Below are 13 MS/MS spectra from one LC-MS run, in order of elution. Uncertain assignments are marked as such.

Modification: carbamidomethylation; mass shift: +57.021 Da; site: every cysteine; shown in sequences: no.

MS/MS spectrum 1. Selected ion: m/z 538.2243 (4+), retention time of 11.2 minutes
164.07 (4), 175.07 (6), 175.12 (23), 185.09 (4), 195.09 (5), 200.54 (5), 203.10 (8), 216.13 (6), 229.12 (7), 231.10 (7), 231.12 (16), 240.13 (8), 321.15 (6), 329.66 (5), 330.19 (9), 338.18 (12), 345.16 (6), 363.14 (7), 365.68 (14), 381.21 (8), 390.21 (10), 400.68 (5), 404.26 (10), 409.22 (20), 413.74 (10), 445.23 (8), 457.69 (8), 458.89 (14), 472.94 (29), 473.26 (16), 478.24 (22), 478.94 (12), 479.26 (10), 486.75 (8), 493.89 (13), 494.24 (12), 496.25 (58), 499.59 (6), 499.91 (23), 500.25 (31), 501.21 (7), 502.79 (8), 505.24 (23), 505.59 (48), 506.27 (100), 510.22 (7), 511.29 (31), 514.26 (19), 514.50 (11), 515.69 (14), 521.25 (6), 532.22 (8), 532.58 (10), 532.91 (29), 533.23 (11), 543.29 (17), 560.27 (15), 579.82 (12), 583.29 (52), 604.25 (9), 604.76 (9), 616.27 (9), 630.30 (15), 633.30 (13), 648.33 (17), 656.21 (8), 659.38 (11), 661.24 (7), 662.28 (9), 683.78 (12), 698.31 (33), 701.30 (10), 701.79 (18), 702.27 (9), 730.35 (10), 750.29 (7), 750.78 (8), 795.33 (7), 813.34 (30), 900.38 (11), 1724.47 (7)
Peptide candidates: {"SSHCDS(ph)PPRSQTPQDTNR": 0.65, "SSHCDSPPRSQT(ph)PQDTNR": 0.10, "SS(ph)HCDSPPRSQTPQDTNR": 0.05, "S(ph)SHCDSPPRSQTPQDTNR": 0.05}
Taxon: Mus musculus
Precursor neutral mass: 2148.868 Da
What each peak is, assuming the first: 175.07 b2; 175.12 y1; 365.68 y6(2+); 390.21 y3; 505.24 y4; 616.27 y5-17; 633.30 y5; 656.21 b6-98; 730.35 y6; 750.29 b13-18(2+); 750.78 b13-17(2+)

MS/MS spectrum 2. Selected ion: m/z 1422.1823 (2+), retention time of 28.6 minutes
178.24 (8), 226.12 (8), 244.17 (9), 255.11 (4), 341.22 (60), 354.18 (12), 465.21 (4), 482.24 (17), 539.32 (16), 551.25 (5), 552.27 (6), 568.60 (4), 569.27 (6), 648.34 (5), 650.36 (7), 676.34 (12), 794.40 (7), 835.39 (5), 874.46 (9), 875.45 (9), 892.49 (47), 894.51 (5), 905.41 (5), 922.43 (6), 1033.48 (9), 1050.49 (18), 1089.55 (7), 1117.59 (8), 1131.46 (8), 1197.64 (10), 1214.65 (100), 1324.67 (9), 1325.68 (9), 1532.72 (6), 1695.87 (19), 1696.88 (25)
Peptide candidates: {"GS(ph)GVAQSPQQQPQQQPPQPQQPTPPK": 0.50, "GSGVAQS(ph)PQQQPQQQPPQPQQPTPPK": 0.40}
Taxon: Mus musculus
Precursor neutral mass: 2842.350 Da
What each peak is, assuming the first: 226.12 internal-PQ; 244.17 y2; 341.22 y3; 354.18 b5-98; 482.24 b6-98; 539.32 y5; 569.27 b7-98; 676.34 internal-PQQQPP; 892.49 y8; 922.43 b10-98; 1050.49 b11-98; 1117.59 y10; 1197.64 y11-17; 1214.65 y11; 1325.68 y12-17; 1695.87 y15; 1696.88 y15 M+1

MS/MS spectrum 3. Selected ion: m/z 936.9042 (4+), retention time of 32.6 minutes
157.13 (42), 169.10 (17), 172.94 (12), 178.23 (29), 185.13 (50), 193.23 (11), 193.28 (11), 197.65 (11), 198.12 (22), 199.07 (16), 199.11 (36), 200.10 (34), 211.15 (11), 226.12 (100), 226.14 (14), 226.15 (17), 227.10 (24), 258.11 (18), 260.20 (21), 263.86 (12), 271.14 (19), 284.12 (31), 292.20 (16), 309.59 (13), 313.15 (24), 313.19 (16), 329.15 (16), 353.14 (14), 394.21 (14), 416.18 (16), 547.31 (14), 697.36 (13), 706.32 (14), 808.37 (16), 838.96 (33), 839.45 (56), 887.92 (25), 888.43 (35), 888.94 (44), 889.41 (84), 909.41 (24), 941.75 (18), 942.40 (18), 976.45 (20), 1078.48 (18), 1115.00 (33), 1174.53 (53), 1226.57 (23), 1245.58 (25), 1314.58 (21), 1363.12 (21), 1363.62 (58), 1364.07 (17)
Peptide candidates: {"LAAGAES(ph)PQPASGNSPSEDDRS(ph)KSAPTSPCDQELK": 0.10, "LAAGAES(ph)PQPASGNSPS(ph)EDDRSKSAPTSPCDQELK": 0.10, "LAAGAESPQPASGNS(ph)PSEDDRS(ph)KSAPTSPCDQELK": 0.05, "LAAGAES(ph)PQPASGNSPSEDDRSKS(ph)APTSPCDQELK": 0.05}
Precursor neutral mass: 3743.588 Da
What each peak is, assuming the first: 157.13 a2; 185.13 b2; 200.10 internal-AAG; 260.20 y2; 271.14 internal-AAGA; 313.15 internal-PASG; 313.19 b4; 329.15 internal-AGAE; 394.21 internal-PQPA; 889.41 y7; 976.45 y8; 1115.00 y20-98(2+); 1174.53 y10; 1245.58 y11; 1314.58 y12-18

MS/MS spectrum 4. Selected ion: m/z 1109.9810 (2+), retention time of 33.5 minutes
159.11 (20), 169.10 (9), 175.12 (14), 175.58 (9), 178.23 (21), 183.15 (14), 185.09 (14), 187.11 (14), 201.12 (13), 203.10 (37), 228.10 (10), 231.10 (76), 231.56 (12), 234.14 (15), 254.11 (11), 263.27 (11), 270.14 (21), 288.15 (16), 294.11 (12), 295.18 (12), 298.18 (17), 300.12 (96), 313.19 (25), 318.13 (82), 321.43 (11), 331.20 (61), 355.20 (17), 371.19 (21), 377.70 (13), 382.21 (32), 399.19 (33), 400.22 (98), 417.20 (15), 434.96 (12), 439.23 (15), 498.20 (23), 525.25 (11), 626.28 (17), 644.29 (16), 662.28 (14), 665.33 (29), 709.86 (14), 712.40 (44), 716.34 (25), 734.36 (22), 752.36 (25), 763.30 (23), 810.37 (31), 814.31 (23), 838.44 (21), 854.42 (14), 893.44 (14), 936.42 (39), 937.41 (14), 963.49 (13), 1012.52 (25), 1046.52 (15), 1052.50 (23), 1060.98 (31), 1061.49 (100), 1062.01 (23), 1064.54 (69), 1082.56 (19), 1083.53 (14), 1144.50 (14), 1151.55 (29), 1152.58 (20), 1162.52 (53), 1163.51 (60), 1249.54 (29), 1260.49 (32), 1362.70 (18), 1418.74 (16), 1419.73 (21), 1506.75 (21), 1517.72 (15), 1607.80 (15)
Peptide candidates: {"TESVTSGPLSPEGS(ph)PSKS(ph)PSK": 0.98}
Matched intensity: 52%
Taxon: Mus musculus
Precursor neutral mass: 2217.947 Da
What each peak is: 159.11 internal-SV-28; 169.10 internal-SV-18; 185.09 internal-SP; 187.11 internal-SV; 201.12 internal-VT; 203.10 a2; 231.10 b2; 234.14 y2; 270.14 internal-SVT-18; 288.15 internal-SVT; 298.18 internal-PLS; 300.12 b3-18; 313.19 y3-18; 318.13 b3; 331.20 y3; 355.20 internal-SGPL; 399.19 b4-18; 400.22 y4-98; 417.20 b4; 498.20 y4; 644.29 b7-18; 712.40 y7-98; 810.37 y7; 854.42 b9-18; 936.42 y9-98; 1060.98 parent-98(2+); 1162.52 y11-98; 1163.51 y11-98 M+1; 1249.54 y12-98; 1260.49 y11

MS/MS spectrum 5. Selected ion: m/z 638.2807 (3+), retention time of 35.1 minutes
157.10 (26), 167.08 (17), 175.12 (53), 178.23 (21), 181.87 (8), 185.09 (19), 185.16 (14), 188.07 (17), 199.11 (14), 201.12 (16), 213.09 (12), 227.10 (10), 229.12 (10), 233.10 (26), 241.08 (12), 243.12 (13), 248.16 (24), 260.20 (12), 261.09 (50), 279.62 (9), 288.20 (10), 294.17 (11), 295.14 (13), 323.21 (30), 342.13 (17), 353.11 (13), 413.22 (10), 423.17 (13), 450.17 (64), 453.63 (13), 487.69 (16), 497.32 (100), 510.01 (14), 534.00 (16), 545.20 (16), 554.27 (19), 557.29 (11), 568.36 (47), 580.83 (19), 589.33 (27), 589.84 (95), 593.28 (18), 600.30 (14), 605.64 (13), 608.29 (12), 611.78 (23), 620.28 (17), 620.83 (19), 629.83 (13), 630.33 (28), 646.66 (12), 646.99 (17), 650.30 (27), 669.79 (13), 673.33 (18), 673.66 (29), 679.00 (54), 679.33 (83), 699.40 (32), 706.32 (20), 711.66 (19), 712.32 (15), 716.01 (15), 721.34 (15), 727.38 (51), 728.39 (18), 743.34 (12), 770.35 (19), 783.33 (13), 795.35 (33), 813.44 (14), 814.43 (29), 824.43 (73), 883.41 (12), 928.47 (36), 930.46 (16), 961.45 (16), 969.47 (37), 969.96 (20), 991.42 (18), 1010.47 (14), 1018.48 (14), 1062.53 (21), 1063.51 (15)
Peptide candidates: {"RHS(ph)TEGPEDPPPWAEK": 0.60, "RHST(ph)EGPEDPPPWAEK": 0.35}
Taxon: Mus musculus
Precursor neutral mass: 1911.820 Da
What each peak is, assuming the first: 294.17 b2; 423.17 b7(2+); 487.69 b8(2+); 545.20 b9(2+); 593.28 b5-98; 611.78 y11(2+); 630.33 y5; 650.30 b6-98; 727.38 y6; 770.35 b14-98(2+); 824.43 y7; 991.42 b9-98

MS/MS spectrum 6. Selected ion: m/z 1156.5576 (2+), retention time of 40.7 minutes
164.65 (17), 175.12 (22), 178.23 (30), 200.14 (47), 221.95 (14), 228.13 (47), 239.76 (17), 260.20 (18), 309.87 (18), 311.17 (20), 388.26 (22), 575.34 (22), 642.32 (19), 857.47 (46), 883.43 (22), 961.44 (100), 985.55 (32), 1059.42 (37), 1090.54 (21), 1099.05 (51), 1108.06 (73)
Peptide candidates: {"NLTSSSLNDIS(ph)DKPEKDQLK": 0.30, "NLTSSS(ph)LNDISDKPEKDQLK": 0.15, "NLT(ph)SSSLNDISDKPEKDQLK": 0.15, "NLTSS(ph)SLNDISDKPEKDQLK": 0.10}
Precursor neutral mass: 2311.101 Da
What each peak is, assuming the first: 200.14 a2; 228.13 b2; 260.20 y2; 311.17 b3-18; 388.26 y3; 857.47 y7; 1090.54 y19-18(2+)

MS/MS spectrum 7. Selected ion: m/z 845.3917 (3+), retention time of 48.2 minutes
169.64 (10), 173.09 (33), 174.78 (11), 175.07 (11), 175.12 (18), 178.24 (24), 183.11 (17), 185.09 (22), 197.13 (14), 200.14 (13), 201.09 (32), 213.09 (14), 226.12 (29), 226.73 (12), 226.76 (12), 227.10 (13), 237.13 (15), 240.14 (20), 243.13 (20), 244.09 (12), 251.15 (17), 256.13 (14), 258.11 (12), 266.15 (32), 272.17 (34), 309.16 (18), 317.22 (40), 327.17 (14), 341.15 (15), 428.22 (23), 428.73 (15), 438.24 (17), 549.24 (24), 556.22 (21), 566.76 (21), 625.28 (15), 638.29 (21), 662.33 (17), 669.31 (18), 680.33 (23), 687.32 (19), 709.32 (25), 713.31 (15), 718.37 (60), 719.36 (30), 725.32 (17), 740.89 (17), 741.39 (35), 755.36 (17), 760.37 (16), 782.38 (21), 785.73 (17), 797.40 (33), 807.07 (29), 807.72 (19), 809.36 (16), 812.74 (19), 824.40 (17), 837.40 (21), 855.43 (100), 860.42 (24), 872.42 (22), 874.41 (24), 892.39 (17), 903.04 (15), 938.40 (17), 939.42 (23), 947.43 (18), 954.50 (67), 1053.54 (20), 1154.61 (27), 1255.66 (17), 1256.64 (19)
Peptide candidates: {"SSS(ph)SVHLM(ox)EPQTTVVHNATDGIK": 0.50, "SSSS(ph)VHLM(ox)EPQTTVVHNATDGIK": 0.40, "S(ph)SSSVHLM(ox)EPQTTVVHNATDGIK": 0.05}
Taxon: Mus musculus
Precursor neutral mass: 2533.153 Da
What each peak is, assuming the first: 175.07 b2; 244.09 b3-98; 309.16 internal-PQT-18; 317.22 y3; 327.17 internal-PQT; 428.22 y8(2+); 680.33 b7-98; 718.37 y7; 740.89 y14(2+); 812.74 parent-98(3+); 855.43 y8; 954.50 y9; 1053.54 y19(2+); 1154.61 y11; 1255.66 y12

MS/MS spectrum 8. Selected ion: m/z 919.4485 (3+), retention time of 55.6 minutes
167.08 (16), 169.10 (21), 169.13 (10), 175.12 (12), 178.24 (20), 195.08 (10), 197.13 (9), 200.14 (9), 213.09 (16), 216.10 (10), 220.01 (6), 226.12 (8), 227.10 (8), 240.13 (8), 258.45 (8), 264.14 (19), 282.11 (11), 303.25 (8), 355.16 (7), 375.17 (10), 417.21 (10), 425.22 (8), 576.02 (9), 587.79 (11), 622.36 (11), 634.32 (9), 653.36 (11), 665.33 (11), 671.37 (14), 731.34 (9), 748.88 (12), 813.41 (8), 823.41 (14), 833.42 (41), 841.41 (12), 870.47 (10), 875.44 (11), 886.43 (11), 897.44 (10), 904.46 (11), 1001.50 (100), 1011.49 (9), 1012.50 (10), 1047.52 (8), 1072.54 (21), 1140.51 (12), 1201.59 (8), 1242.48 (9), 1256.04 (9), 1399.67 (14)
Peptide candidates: {"AKAAETVPDLPS(ph)PPTEAPAPASNTSTR": 0.90}
Matched intensity: 54%
Taxon: Mus musculus
Precursor neutral mass: 2755.324 Da
What each peak is: 169.10 internal-AP; 169.13 internal-VP-28; 175.12 y1; 197.13 internal-VP; 200.14 b2; 213.09 internal-PD; 216.10 internal-NT; 240.13 internal-APA; 417.21 y8(2+); 653.36 b7-18; 665.33 y6; 671.37 b7; 748.88 y15(2+); 833.42 y8; 886.43 y9-18; 904.46 y9; 1001.50 y10; 1072.54 y11; 1201.59 y12; 1399.67 y14

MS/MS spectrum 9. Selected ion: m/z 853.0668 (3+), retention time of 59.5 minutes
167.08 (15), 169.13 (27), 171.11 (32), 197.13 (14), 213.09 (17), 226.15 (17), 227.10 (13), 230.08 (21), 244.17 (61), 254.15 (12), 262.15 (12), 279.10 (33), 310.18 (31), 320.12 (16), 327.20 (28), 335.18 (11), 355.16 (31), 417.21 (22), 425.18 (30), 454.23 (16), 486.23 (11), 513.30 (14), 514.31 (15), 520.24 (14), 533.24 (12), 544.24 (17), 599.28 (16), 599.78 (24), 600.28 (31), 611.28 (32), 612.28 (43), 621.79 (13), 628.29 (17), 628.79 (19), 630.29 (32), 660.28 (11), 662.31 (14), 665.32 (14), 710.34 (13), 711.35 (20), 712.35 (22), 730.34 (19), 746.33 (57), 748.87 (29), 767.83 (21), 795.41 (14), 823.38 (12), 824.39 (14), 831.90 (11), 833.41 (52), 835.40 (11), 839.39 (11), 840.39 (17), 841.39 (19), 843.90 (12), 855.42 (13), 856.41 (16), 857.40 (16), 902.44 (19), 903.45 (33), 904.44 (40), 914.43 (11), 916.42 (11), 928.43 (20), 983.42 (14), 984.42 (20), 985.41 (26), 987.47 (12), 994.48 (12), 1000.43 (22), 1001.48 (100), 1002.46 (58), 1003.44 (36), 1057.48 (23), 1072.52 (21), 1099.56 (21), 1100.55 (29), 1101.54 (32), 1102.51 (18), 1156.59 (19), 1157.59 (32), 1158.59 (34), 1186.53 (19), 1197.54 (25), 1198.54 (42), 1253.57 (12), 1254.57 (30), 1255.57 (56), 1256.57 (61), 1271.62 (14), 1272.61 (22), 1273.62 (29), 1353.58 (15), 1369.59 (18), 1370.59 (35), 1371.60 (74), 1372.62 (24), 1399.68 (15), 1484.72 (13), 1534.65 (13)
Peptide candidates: {"AAETVPDLPS(ph)PPTEAPAPASNTSTR": 0.85}
Matched intensity: 20%
Taxon: Mus musculus
Precursor neutral mass: 2556.179 Da
What each peak is: 355.16 b4-18; 417.21 y8(2+); 454.23 b5-18; 665.32 y6; 748.87 y15(2+); 823.38 y16-18(2+); 831.90 y17-98(2+); 833.41 y8; 904.44 y9; 928.43 y18-18(2+); 994.48 y20-98(2+); 1072.52 y11; 1157.59 b12-98; 1158.59 b12-98 M+1; 1255.57 b12; 1256.57 b12 M+1; 1399.68 y14

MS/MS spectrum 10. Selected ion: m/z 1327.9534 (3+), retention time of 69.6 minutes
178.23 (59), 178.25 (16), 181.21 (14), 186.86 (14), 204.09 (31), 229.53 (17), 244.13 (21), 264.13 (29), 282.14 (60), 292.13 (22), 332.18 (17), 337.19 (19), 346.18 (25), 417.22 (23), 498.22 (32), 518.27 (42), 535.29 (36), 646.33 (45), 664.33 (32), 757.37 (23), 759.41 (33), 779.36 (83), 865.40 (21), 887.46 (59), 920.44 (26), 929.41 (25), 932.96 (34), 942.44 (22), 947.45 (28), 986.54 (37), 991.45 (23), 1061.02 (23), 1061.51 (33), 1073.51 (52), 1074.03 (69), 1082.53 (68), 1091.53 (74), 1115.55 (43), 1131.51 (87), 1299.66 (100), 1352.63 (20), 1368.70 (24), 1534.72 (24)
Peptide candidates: {"QYLNSPPSPGVEDPAPAPPSPGVCTS(ph)PSEVQLQTAGGGR": 0.75, "QYLNS(ph)PPSPGVEDPAPAPPSPGVCTSPSEVQLQTAGGGR": 0.05}
Precursor neutral mass: 3980.838 Da
What each peak is, assuming the first: 264.13 a2; 282.14 internal-SPP; 292.13 b2; 337.19 internal-PAPA; 346.18 y4; 417.22 y5; 498.22 internal-PGVED; 518.27 y6; 535.29 internal-PPSPGV; 646.33 y7; 759.41 y8; 887.46 y9; 986.54 y10; 1082.53 y22-98(2+); 1131.51 y22(2+); 1299.66 y13; 1534.72 b15-18

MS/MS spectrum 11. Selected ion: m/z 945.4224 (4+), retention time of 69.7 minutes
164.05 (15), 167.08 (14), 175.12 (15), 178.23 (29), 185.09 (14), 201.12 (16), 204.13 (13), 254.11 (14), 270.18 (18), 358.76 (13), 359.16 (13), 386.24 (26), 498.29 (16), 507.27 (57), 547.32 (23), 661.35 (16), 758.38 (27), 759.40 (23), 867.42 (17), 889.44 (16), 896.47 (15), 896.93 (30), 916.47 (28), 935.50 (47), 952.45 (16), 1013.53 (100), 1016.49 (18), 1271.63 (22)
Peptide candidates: none found
Precursor neutral mass: 3777.660 Da

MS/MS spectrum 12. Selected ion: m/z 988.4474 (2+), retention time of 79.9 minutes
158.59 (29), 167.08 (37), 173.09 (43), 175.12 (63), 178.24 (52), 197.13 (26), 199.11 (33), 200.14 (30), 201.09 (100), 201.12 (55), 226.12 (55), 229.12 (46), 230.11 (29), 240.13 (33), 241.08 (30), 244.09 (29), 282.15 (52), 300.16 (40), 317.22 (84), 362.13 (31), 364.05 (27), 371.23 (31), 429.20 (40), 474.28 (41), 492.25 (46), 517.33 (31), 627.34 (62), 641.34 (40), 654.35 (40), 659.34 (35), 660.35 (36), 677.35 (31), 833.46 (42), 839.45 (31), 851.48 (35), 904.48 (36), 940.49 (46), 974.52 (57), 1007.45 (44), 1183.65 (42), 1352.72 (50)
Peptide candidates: {"EVAEVS(ph)PLS(ph)AANMSIAVK": 0.90}
Matched intensity: 29%
Taxon: Mus musculus
Precursor neutral mass: 1974.880 Da
What each peak is: 201.12 a2; 229.12 b2; 282.15 b3-18; 300.16 b3; 317.22 y3; 371.23 internal-SIAV; 429.20 b4; 517.33 y5; 833.46 y8; 904.48 y9; 1183.65 y12-98

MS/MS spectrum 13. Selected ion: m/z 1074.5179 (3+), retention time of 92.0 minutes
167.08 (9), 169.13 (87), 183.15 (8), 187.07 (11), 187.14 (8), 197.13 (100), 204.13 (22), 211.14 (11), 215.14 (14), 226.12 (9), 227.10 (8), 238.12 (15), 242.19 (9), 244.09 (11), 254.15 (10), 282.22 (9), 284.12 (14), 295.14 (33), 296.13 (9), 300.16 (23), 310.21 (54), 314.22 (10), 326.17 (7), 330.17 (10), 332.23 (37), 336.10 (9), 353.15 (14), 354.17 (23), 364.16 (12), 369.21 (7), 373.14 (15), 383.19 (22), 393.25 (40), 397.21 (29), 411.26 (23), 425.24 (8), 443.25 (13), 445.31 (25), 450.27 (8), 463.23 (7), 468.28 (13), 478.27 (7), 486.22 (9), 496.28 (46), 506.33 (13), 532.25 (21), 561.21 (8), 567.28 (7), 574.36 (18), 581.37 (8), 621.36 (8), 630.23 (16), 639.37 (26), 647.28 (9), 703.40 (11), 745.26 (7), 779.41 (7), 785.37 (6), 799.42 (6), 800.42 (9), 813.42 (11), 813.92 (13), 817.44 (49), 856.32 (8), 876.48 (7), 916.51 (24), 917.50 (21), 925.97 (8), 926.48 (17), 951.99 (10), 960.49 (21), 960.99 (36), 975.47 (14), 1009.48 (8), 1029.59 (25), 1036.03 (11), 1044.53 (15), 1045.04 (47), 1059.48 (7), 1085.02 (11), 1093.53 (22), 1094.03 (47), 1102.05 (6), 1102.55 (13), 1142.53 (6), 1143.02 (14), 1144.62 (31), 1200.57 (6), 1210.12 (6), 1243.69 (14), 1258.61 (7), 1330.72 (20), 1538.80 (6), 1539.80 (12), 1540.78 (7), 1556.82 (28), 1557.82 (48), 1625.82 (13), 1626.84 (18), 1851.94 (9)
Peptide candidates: {"ADLPVITIDPAS(ph)PQS(ph)PESVDLVNEELKGK": 0.99}
Matched intensity: 49%
Taxon: Mus musculus
Precursor neutral mass: 3220.532 Da
What each peak is: 187.07 b2; 204.13 y2; 284.12 internal-DPA; 300.16 b3; 310.21 internal-LPV; 314.22 y3-18; 326.17 internal-DLP; 330.17 internal-TID; 332.23 y3; 336.10 internal-PAS(ph); 369.21 a4; 373.14 internal-NEE; 397.21 b4; 411.26 internal-PVIT; 425.24 internal-DLPV; 443.25 internal-ITID; 445.31 y4; 468.28 a5; 478.27 b5-18; 486.22 internal-NEEL; 496.28 b5; 561.21 internal-PAS(ph)PQ; 574.36 y5; 639.37 internal-PVITID; 703.40 y6; 800.42 y7-17; 813.42 y15-98(2+); 813.92 y15-98(2+) M+1; 817.44 y7; 916.51 y8; 925.97 y17-98(2+); 926.48 y17-98(2+) M+1; 1009.48 y18-98(2+); 1029.59 y9; 1093.53 y20-98(2+); 1094.03 y20-98(2+) M+1; 1144.62 y10; 1243.69 y11; 1330.72 y12; 1538.80 y14-18; 1539.80 y14-17; 1556.82 y14; 1557.82 y14 M+1

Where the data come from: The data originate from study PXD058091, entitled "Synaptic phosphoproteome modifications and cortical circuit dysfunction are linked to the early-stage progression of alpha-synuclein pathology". organism=Mus musculus. Recorded for this sample: strain: C57; material: sensorimotor cortex homogenate; treatment: monomeric alpha-synuclein (control); time: 3 months post-injection; extract: phosphopeptide enrichment (PolyMAC). The digest was prepared with trypsin. Mass spectrometer Orbitrap Fusion Lumos, fragmentation HCD.